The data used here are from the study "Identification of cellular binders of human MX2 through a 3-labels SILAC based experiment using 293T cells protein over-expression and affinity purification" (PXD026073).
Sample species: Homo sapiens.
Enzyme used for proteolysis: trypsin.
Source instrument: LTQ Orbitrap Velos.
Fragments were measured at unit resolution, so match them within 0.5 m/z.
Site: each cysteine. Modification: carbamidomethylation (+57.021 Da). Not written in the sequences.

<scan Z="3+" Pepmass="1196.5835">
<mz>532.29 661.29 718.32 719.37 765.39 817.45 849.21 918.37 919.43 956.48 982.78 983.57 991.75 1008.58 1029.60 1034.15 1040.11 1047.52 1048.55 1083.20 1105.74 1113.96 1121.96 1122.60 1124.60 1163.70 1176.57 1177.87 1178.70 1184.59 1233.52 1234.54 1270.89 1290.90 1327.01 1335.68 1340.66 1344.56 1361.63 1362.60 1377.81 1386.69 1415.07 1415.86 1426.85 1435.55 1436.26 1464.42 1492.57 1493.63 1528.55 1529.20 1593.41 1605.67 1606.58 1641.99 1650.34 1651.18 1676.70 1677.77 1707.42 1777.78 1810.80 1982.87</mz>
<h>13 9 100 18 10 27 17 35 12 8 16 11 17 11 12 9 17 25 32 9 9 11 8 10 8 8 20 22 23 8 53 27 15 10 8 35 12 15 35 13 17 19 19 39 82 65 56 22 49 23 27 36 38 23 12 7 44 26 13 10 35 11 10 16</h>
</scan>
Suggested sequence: MFFLID(+14.02)KVNAFNQDITALMQGEETVGEEDIR (confidence 40%) or MFFLIDK(+14.02)VNAFNQDITALMQGEETVGEEDIR (confidence 40%)
Observed mass: 3586.729 Da
Fragment matches (top candidate):
- 718.32: y6
- 1426.85: b25-H2O^2+
- 1435.55: b25^2+
- 1233.52: y11
- 1492.57: y13
- 1593.41: b28^2+
- 1529.20: b27^2+
- 1335.68: b23^2+
- 918.37: y8
- 1707.42: b30^2+
- 1361.63: y12
- 1048.55: b18^2+
- 1234.54: y11 iso1
- 817.45: y7
- 1047.52: y9
- 1605.67: y14
- 1493.63: y13 iso1
- 1464.42: b26^2+
- 1176.57: y10 or b10-NH3
- 719.37: y6 iso1
- 1982.87: b17
- 1344.56: y12-NH3
- 532.29: y4
- 1362.60: y12 iso1
- 1676.70: y15
- 1606.58: y14 iso1
- 919.43: y8 iso1
- 1340.66: b11
- 1113.96: b19^2+
- 1777.78: y16
- 1008.58: b8
- 1122.60: b9
- 1810.80: b15
- 1290.90: y23^2+
- 1677.77: y15 iso1
- 661.29: y5
- 1124.60: y20^2+
- 956.48: b16^2+
- 1641.99: b29-H2O^2+